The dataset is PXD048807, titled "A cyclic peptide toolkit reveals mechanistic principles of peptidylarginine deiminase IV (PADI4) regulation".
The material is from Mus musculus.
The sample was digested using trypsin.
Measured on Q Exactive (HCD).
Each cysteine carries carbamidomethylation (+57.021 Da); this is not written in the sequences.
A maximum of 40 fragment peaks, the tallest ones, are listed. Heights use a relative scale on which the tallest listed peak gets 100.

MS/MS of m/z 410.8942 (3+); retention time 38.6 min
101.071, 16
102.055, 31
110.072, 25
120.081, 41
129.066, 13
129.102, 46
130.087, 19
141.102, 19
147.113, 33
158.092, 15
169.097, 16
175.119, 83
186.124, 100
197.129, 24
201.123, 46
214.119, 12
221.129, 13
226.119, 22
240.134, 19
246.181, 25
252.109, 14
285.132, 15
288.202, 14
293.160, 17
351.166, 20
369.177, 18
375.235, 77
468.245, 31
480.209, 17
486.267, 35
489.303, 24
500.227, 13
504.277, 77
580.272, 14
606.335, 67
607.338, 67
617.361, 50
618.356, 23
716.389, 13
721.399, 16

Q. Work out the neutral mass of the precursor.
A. M = (m/z − 1.00728) × 3 = 1229.661 Da.

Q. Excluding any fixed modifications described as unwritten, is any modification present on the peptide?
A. None.

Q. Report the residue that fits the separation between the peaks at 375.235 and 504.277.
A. Delta = 129.042; match: glutamate (E) (residue mass 129.043).

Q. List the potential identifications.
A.
#1 EKEVQLESLR, secure, 99%

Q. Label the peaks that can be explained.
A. {"175.119": "y1", "288.202": "y2", "375.235": "y3", "504.277": "y4", "617.361": "y5", "158.092": "y1-NH3", "486.267": "y4-H2O", "240.134": "b2-H2O", "369.177": "b3-H2O", "468.245": "b4-H2O", "102.055": "a1", "101.071": "immonium Q"}

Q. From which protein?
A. Centrosomal protein of 85 kDa (Cep85, Q8BMK0), residues 528 to 537.